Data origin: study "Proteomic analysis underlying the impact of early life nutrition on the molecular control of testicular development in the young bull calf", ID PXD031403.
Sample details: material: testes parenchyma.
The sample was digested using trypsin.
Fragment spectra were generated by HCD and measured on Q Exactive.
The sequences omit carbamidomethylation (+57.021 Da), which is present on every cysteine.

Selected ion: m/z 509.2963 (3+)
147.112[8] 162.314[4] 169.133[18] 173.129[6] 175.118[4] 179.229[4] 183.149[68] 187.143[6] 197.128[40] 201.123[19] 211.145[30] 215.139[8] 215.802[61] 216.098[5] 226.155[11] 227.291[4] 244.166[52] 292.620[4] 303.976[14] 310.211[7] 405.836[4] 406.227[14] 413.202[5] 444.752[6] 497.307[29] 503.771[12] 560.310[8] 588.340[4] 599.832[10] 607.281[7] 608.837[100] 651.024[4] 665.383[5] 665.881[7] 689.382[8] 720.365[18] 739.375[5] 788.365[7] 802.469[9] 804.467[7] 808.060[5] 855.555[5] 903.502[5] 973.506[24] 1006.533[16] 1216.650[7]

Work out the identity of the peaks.
147.112 y1 +K
244.166 y2 +P
497.307 y5 +PGV
804.467 y8 +GHL
1006.533 y10 +SD
503.771 y10^2
560.310 y11^2 +L
1216.650 y12 +P
608.837 y12^2
406.227 y12^3
665.383 y13^2 +I
197.128 b2 +VP
310.211 b3 +I
226.155 y2-18
599.832 y12-18^2
169.133 a2
173.129 internal-LS-28
183.149 internal-PI-28
201.123 internal-LS
211.145 internal-PI
413.202 internal-PLSD
607.281 internal-PLSDGH
665.881 y13^2 isotope

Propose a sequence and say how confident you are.
1) VPIPLSDGHLPGVPK: 99%